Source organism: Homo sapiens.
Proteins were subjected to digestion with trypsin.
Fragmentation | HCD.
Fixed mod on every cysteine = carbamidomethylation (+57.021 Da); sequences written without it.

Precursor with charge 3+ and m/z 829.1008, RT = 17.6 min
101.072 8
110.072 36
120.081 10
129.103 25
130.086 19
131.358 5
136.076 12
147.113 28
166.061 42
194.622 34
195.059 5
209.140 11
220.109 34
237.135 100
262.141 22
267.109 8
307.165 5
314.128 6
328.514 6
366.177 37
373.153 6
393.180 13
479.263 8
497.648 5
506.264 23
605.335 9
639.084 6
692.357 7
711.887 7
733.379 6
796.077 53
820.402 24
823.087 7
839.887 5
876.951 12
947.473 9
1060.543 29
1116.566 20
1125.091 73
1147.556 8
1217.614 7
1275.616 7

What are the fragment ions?
147.11 y1; 262.14 y2; 393.18 y3; 506.26 y4; 605.34 y5; 733.38 y6; 1217.61 y10; 947.47 y15^2; 1060.54 y17^2; 1125.09 y18^2; 796.08 y19^3; 237.14 b2; 366.18 b3; 479.26 b4; 692.36 b11^2; 820.40 b13^2; 876.95 b14^2; 129.10 y1-H2O; 130.09 y1-NH3; 1116.57 y18-NH3^2; 209.14 a2; 823.09 parent-H2O^3; 267.11 int HE; 101.07 Q immonium; 110.07 H immonium; 136.08 Y immonium

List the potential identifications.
{"VHELIERYEVDQQIQVLMDK": "99%"}